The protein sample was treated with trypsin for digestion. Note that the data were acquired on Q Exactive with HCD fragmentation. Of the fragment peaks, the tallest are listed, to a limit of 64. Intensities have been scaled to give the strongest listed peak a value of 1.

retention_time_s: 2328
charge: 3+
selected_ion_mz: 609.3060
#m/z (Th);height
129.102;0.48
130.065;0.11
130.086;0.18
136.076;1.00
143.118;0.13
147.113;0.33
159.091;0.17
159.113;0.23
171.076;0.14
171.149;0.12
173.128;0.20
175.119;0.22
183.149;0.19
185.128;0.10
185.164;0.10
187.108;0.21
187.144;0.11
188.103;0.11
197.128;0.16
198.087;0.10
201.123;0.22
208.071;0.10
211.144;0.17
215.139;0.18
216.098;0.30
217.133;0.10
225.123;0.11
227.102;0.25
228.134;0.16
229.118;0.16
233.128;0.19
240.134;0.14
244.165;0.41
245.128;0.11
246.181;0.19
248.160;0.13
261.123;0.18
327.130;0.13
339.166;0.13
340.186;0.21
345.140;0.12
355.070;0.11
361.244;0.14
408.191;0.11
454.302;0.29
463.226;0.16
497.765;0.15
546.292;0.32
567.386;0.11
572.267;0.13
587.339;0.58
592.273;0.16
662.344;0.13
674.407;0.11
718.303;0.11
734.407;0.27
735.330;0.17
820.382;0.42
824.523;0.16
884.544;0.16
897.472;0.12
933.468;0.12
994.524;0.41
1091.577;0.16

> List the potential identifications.
NTELNYPPYFPELTK (firm, 99%)

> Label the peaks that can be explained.
y1-H2O 129.102
y1-NH3 130.086
immonium Y 136.076
y1 147.113
a2 188.103
b2-H2O 198.087
b2 216.098
y2 248.160
b3-H2O 327.130
int. PEL 340.186
b3 345.140
y3 361.244
int. PYF 408.191
y8(2+) 497.765
y9(2+) 546.292
b5 572.267
y5 587.339
b6-NH3 718.303
y6 734.407
b6 735.330
y7 897.472
y8 994.524
y9 1091.577

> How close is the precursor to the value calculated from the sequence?
Expected m/z 609.3051; deviation +1.5 ppm.

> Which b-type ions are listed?
b2, b3, b5 and b6.